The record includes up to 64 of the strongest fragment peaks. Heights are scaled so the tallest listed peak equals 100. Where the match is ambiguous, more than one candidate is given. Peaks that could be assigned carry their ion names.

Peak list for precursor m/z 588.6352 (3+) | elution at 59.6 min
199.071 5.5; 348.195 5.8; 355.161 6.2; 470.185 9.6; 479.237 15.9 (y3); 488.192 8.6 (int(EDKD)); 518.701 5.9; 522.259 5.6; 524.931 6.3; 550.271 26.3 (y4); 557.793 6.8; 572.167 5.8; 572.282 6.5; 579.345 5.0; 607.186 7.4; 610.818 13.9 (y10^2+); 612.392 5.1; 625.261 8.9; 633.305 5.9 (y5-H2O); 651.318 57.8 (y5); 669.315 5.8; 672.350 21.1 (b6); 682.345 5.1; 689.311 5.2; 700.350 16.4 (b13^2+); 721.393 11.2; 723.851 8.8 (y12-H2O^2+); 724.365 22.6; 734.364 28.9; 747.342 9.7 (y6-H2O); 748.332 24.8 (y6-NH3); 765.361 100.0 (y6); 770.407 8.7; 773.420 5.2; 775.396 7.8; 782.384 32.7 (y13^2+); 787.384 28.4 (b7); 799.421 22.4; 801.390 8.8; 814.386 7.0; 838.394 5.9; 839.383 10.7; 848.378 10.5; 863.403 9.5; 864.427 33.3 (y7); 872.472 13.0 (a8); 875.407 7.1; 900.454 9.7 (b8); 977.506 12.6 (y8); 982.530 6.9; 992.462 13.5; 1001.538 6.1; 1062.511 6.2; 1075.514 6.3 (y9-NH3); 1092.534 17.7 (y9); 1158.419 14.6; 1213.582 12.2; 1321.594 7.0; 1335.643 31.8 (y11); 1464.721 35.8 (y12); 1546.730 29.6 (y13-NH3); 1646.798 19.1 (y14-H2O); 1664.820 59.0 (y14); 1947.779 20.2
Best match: VTVEDKDLVNTANW[Trp->Kynurenin]R
Estimated confidence: 0.85
Molecular formula: C75H122N22O27
Calculated mass: 1762.8850 Da
Mass error: -0.7 ppm
Matched intensity: 64%
Backbone bonds with an ion: 13 of 14
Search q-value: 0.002
Protein: Desmocollin-2 (DSC2, Q02487)
Residues: 376-390
Species: Homo sapiens
Order taken from the database: W14-R15

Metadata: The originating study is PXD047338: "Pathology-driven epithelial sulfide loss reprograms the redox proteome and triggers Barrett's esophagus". The sample analysed here came from Homo sapiens. Sample conditions: material: esophageal biopsy. Digestion: trypsin. The measurements were made on timsTOF Pro 2.